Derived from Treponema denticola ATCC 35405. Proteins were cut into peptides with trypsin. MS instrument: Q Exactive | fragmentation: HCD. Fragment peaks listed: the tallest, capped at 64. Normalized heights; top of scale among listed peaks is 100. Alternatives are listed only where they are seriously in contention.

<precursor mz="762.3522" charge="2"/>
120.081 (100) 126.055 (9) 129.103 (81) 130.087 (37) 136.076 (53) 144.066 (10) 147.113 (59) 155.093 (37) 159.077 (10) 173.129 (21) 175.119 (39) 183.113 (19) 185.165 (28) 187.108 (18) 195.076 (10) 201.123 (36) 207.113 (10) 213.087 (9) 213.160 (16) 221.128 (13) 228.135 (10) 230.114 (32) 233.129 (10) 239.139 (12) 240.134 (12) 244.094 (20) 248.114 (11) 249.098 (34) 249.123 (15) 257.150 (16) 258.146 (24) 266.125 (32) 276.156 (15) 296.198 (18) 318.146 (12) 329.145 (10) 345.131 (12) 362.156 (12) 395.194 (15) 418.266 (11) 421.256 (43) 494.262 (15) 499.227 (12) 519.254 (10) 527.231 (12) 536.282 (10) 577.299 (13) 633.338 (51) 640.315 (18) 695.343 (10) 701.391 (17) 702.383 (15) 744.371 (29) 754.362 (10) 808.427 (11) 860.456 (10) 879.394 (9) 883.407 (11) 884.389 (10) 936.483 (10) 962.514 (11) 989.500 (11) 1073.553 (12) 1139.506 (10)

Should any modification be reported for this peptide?
Yes. To report: oxidation on M8.

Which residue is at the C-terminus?
K (lysine).

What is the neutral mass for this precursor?
A neutral mass of 1522.690 Da follows from (m/z − 1.00728) × 2.

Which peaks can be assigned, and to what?
147.113 y1 +K
276.156 y2 +E
494.262 y4 +AF
884.389 y7 +NEM[Oxidation]
266.125 b2 +HQ
527.231 b4 +NF
640.315 b5 +L
754.362 b6 +N
883.407 b7 +E
129.103 y1-18
130.087 y1-17
258.146 y2-18
577.299 y5-64
248.114 b2-18
249.098 b2-17
362.156 b3-18
120.081 imm F

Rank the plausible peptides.
#1 HQNFLNEM[Oxidation]AFEK, 0.99